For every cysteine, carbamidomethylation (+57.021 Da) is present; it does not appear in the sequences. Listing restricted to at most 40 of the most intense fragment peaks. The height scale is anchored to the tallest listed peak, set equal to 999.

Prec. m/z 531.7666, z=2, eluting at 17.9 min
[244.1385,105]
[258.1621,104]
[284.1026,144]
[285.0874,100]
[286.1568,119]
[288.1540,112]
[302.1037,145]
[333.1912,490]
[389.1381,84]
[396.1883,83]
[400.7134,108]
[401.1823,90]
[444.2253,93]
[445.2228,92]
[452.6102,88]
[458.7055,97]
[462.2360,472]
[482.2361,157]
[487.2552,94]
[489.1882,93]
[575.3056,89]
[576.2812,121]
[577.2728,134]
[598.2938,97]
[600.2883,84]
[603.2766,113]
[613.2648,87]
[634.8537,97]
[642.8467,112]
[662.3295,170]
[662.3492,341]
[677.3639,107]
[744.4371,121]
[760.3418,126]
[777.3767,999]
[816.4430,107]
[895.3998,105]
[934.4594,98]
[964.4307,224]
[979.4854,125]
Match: VWDSIEWK, probability 99%
Modified residues: none
Chemical formula: C51H71N11O14
Monoisotopic mass: 1061.5182 Da
Error: +0.4 ppm
Intensity explained: 47%
Backbone bonds with an ion: 5 of 7
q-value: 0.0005
Protein match: Small ribosomal subunit protein mS43 (MRP1, P10662)
Taxon: Saccharomyces cerevisiae
Stretches of unproven order: S4-I5, W7-K8
Marked peaks: y6 777.3767, y2 333.1912, y3 462.2360, y5 662.3492, y7 2+ 482.2361, y6-NH3 760.3418, b2 286.1568, a2 258.1621, y3-H2O 444.2253, b3 401.1823

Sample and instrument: Taxon: Saccharomyces cerevisiae. Conditions of this sample: strain: BY4741; material: isolated vacuoles; genotype: wild type; time: stationary phase. The digest was prepared with trypsin. Spectra were acquired on timsTOF Pro.